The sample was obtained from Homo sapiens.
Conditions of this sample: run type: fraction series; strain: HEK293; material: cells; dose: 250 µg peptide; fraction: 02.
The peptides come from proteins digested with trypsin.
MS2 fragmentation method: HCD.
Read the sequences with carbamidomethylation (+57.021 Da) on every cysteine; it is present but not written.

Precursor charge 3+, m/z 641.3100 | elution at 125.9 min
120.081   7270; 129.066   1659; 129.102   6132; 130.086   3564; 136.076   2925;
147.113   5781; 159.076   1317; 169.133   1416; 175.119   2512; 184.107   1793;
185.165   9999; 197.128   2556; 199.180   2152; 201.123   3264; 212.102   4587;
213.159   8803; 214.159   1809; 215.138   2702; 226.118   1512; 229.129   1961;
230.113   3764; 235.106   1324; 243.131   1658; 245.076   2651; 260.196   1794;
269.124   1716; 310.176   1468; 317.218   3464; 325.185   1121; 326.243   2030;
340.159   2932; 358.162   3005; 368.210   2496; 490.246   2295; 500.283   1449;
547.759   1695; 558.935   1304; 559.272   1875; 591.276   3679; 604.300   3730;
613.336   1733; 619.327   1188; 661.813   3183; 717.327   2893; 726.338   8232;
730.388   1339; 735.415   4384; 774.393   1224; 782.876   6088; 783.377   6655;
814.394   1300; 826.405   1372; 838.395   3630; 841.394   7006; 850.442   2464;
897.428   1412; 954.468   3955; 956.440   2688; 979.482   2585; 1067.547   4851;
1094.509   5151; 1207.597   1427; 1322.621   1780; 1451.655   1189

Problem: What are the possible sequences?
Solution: AGTQIEN[+0.9840]IDEDFRDGLK (confidence 0.99)

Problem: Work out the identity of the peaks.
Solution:
ion	m/z
immonium F	120.081
b2	129.066
y1-H2O	129.102
y1-NH3	130.086
y1	147.113
internal-GT	159.076
b3-H2O	212.102
b3	230.113
internal-EN[+0.9840]	245.076
y2	260.196
y3	317.218
b4-H2O	340.159
internal-IEN[+0.9840]	358.162
y6++	368.210
y8++	490.246
y9++	547.759
y10++	604.300
y11++	661.813
y12-H2O++	717.327
y12++	726.338
y6	735.415
y13++	782.876
y13++ 13C	783.377
y14-NH3++	838.395
y7	850.442
y15++	897.428
y8	979.482
y9	1094.509
y10	1207.597
y11	1322.621
y12	1451.655

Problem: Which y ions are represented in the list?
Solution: y1, y2, y3, y6, y7, y8, y9, y10, y11, y12, y13 and y15.